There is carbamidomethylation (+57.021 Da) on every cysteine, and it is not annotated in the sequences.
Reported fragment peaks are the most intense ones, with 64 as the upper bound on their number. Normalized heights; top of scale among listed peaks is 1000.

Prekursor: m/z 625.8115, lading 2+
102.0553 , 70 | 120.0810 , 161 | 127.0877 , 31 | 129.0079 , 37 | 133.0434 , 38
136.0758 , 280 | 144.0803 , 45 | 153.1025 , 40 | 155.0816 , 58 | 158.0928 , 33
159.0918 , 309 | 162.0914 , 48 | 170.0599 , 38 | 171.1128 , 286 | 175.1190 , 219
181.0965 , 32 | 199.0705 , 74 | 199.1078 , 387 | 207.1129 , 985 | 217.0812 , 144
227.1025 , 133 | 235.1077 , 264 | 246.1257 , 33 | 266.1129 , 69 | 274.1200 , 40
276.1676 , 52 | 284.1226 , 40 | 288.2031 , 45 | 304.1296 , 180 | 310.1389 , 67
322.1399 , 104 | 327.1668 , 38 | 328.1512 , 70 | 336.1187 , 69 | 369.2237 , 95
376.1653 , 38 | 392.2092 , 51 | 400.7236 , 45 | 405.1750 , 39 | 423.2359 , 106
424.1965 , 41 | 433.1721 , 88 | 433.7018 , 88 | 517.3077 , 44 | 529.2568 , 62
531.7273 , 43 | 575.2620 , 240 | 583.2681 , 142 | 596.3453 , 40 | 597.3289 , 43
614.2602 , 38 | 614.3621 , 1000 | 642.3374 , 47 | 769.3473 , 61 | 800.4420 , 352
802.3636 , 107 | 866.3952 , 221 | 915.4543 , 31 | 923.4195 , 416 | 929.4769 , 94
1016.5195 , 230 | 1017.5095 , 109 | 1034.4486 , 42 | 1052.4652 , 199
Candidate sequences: {"SFSEWPTQIR": "confident"}
Calculated monoisotopic mass: 1249.6091 Da
Bond coverage: 7 of 9
Measured neutral mass: 1249.608 Da
Fragment annotation: imm(E) (102.06), imm(F) (120.08), y(1)-NH3 (158.09), imm(W) (159.09), y(1) (175.12), int. SE-H2O (199.07), a(2) (207.11), int. SE (217.08), b(2) (235.11), y(2) (288.20), b(3)-H2O (304.13), b(3) (322.14), int. PTQ (327.17), y(6)-NH3(2+) (392.21), y(6)(2+) (400.72), b(4)-H2O (433.17), y(4) (517.31), y(5)-H2O (596.35), y(5) (614.36), y(6) (800.44), y(7) (929.48), y(8) (1016.52)
Likely interfering peptide: TPEGPWCFTR/2 at m/z 625.78, with b(2) (199.11), y(2) (276.17), b(3) (328.15), y(3) (423.24), y(4) (583.27), y(5) (769.35), y(6) (866.40), y(7) (923.42), y(8) (1052.47)

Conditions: Sample from Salmo salar. The sample: material: blood serum. Protease used: trypsin. The instrument was Q Exactive, and the fragmentation method was HCD.